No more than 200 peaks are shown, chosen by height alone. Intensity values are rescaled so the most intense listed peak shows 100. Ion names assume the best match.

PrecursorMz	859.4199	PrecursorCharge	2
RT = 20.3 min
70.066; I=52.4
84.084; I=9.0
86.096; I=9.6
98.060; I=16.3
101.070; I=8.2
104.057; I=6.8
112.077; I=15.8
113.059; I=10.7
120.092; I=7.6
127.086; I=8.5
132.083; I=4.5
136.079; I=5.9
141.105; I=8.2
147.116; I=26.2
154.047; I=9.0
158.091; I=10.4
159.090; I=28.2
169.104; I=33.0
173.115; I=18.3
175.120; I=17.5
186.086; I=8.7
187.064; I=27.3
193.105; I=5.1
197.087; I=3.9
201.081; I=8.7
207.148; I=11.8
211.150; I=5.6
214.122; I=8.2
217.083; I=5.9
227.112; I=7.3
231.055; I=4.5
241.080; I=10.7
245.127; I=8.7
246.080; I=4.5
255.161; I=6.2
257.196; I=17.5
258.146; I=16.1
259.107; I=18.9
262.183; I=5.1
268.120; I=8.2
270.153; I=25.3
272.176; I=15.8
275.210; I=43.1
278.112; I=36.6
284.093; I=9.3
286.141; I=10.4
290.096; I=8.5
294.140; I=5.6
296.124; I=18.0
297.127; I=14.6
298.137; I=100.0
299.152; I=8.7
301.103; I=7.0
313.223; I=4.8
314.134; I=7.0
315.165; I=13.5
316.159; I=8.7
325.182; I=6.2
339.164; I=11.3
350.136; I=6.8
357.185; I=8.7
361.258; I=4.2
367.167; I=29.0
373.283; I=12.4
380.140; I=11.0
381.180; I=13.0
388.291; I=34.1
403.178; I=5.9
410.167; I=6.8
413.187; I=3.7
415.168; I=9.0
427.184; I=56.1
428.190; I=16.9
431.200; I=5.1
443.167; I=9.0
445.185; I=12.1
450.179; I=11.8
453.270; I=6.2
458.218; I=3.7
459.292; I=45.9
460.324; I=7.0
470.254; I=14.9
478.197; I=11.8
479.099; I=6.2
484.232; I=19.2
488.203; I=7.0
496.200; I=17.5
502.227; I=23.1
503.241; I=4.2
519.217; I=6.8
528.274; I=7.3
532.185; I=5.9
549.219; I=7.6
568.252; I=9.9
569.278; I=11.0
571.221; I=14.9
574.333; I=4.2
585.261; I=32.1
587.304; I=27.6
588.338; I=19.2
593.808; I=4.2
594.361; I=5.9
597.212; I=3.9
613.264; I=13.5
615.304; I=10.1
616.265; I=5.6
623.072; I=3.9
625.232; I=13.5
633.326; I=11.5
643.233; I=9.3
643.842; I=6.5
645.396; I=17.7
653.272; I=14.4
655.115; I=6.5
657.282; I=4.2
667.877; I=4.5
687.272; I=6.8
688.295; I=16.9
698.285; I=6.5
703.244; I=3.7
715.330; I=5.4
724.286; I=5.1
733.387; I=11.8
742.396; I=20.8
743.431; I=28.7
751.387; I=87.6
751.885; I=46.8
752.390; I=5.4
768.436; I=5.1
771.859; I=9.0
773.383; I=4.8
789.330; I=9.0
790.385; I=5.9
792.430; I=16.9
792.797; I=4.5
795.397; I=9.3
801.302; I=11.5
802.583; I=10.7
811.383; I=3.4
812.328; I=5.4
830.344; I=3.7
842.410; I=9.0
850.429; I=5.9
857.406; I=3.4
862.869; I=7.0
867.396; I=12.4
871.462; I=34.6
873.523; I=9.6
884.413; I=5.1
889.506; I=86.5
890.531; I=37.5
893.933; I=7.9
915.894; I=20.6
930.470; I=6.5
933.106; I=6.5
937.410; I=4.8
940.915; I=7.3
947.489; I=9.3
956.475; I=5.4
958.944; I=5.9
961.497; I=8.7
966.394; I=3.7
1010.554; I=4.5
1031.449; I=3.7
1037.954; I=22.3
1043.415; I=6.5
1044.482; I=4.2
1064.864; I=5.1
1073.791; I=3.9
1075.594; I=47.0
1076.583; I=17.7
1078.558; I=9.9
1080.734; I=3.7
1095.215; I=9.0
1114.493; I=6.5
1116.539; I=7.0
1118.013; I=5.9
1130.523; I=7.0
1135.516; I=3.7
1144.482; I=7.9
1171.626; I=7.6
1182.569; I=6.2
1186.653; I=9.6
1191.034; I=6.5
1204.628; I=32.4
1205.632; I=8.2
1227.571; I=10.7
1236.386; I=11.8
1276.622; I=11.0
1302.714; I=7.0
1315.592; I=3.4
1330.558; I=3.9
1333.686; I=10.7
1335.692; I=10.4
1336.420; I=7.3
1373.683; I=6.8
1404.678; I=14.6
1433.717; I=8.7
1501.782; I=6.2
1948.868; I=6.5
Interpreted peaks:
147.116 → y1 +K
275.210 → y2 +K
388.291 → y3 +I
574.333 → y5 +DA
645.396 → y6 +A
792.430 → y7 +F
889.506 → y8 +P
1075.594 → y9 +W
1204.628 → y10 +E
1333.686 → y11 +E
1404.678 → y12 +A
1501.782 → y13 +P
751.387 → y13^2
217.083 → b2 +ES
314.134 → b3 +P
643.233 → b6 +AEE
1144.482 → b10
1330.558 → b12 +DA
257.196 → y2-H2O
1186.653 → y10-H2O
593.808 → y10-H2O^2
742.396 → y13-H2O^2
296.124 → b3-H2O
367.167 → b4-H2O
496.200 → b5-H2O
625.232 → b6-H2O
286.141 → a3
850.429 → prec-H2O^2
298.137 → int(PAE)
313.223 → int(AIK)
413.187 → int(EWP)
427.184 → int(PAEE)
502.227 → int(PFADA)
613.264 → int(PAEEW)
615.304 → int(PFADAI)
70.066 → Imm-P
84.084 → Imm-K-NH3
86.096 → Imm-L/I
159.090 → Imm-W
428.190 → int(PAEE) 13C
751.885 → y13^2 13C
752.390 → y13^2 13C2
1076.583 → y9 13C
1205.632 → y10 13C
Possible identities:
1. ESPAEEWPFADAIKK (confidence 0.99)
PTMs: none
Formula: C79H116N18O25
Theoretical neutral mass: 1716.8359 Da
Error: -6.2 ppm
Source protein: ES1 protein homolog, mitochondrial (LOC102655882, A0A7M7SSC1)
Taxon: Apis mellifera
Order not shown by the fragments: E1-S2, D11-A12

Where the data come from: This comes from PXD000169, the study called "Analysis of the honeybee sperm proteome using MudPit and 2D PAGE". The analysed material came from Apis mellifera. Conditions of this sample: material: sperm; time: adult male, 2-3 weeks after emergence; method: MudPIT, strong cation exchange then C18, Agilent QTOF. The protein sample was treated with trypsin for digestion.